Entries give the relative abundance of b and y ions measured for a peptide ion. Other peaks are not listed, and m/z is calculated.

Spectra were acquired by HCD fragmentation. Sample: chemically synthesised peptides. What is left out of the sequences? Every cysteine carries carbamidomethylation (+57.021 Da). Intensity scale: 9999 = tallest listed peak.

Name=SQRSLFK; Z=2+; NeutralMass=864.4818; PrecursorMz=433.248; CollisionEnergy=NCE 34
#Product m/z, Rel. Int., ion
572.315, 9999, b5+
147.113, 7001, y1+
719.383, 5800, b6+
459.231, 3701, b4+
294.181, 2800, y2+
372.199, 1700, b3+
650.398, 1000, y5+
216.098, 900, b2+
230.119, 500, b4++
389.732, 400, y6++
494.297, 400, y4+
778.457, 300, y6+
286.661, 200, b5++

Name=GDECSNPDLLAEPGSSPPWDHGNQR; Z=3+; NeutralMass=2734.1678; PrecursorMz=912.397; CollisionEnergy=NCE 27
#Product m/z, Rel. Int., ion
1036.993, 9999, y19++
717.829, 6498, y13++
817.869, 2600, y15++
553.760, 2099, y9++
1434.651, 2099, y13+
1106.513, 1999, y9+
874.411, 1899, y16++
1137.530, 1800, y21++
1094.014, 1400, y20++
782.350, 1200, y14++
930.953, 1000, y17++
611.301, 900, y5+
663.204, 600, b6+
1217.546, 600, y22++
302.098, 500, b3+
597.276, 400, y10++
549.161, 300, b5+
462.129, 200, b4+
474.242, 200, y4+
988.466, 200, y18++
1009.460, 200, y8+
1101.452, 200, b10+
1172.489, 200, b11+
1193.545, 200, y10+
1301.531, 200, b12+
1563.693, 200, y14+
1634.731, 200, y15+
173.056, 100, b2+
175.119, 100, y1+
505.234, 100, y8++
726.328, 100, y6+

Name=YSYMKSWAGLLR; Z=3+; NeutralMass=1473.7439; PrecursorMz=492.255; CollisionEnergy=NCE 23
#Product m/z, Rel. Int., ion
612.832, 9999, y10++
656.348, 8598, y11++
251.103, 2300, b2+
458.309, 2300, y4+
531.300, 1800, y9++
529.346, 1200, y5+
465.780, 1100, y8++
802.457, 800, y7+
288.203, 400, y2+
473.710, 300, b7++
715.425, 300, y6+
930.552, 300, y8+
265.176, 200, y5++
401.287, 200, y3+
414.166, 200, b3+
509.229, 200, b8++
175.119, 100, y1+
760.333, 100, b6+
946.413, 100, b7+

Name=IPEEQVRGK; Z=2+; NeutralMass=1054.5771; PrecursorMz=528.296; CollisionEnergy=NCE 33
#Product m/z, Rel. Int., ion
471.754, 9999, y8++
845.448, 2300, y7+
942.500, 1999, y8+
716.405, 1899, y6+
587.362, 600, y5+
211.144, 300, b2+
147.113, 200, y1+
360.235, 200, y3+
423.227, 200, y7++
459.304, 200, y4+

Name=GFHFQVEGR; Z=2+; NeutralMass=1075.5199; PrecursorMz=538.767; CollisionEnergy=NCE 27
#Product m/z, Rel. Int., ion
436.722, 9999, y7++
735.378, 5800, y6+
342.156, 3401, b3+
588.310, 2400, y5+
232.140, 1200, y2+
872.437, 1000, y7+
460.251, 900, y4+
489.224, 700, b4+
617.283, 600, b5+
361.183, 500, y3+
845.394, 500, b7+
716.352, 300, b6+
175.119, 200, y1+
205.097, 100, b2+

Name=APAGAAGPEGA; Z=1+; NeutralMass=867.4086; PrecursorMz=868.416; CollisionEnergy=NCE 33
#Product m/z, Rel. Int., ion
368.193, 9999, b5+
373.172, 8998, y4+
439.230, 7997, b6+
430.193, 7597, y5+
297.156, 6298, b4+
496.251, 5600, b7+
501.230, 4399, y6+
797.379, 3000, y10+
722.347, 2500, b9+
629.289, 1999, y8+
169.097, 1800, b2+
700.326, 1300, y9+
240.134, 1100, b3+
779.368, 1100, b10+
572.267, 900, y7+
276.119, 500, y3+

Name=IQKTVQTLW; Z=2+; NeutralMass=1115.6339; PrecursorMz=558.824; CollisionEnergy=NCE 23
#Product m/z, Rel. Int., ion
205.097, 9999, y1+
912.551, 9301, b8+
456.779, 5800, b8++
875.499, 5497, y7+
242.150, 3601, b2+
799.467, 3100, b7+
698.420, 2400, b6+
318.181, 2199, y2+
400.237, 1700, b7++
547.287, 1300, y4+
1003.557, 1200, y8+
570.361, 1100, b5+
419.229, 1000, y3+
370.245, 600, b3+
502.282, 600, y8++
471.293, 400, b4+
747.404, 400, y6+
646.356, 300, y5+
349.713, 100, b6++

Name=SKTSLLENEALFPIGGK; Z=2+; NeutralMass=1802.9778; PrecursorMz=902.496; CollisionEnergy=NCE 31
#Product m/z, Rel. Int., ion
471.293, 9999, y5+
261.156, 3300, y3+
618.361, 2900, y6+
216.134, 2099, b2+
1174.610, 1899, y11+
1287.694, 1600, y12+
1045.568, 1500, y10+
1333.700, 1300, b12+
802.482, 1100, y8+
517.298, 1000, b5+
630.382, 900, b6+
731.445, 900, y7+
1186.631, 900, b11+
317.182, 800, b3+
204.134, 600, y2+
759.425, 600, b7+
931.525, 600, y9+
1487.810, 600, y14+
1588.858, 600, y15+
374.240, 500, y4+
1073.547, 500, b10+
147.113, 400, y1+
404.214, 400, b4+
1400.778, 400, y13+
1002.510, 300, b9+
1543.837, 300, b14+
873.468, 200, b8+
858.980, 100, y16++

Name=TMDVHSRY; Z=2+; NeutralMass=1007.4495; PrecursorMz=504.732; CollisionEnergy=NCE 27
#Product m/z, Rel. Int., ion
776.369, 9999, y6+
182.081, 7402, y1+
562.273, 5600, y4+
348.122, 3999, b3+
388.688, 3401, y6++
454.208, 2900, y7++
425.214, 2500, y3+
233.095, 2400, b2+
661.342, 2300, y5+
414.195, 1899, b7++
331.174, 1300, y5++
281.640, 800, y4++
584.250, 600, b5+
907.409, 600, y7+
447.191, 500, b4+
338.182, 300, y2+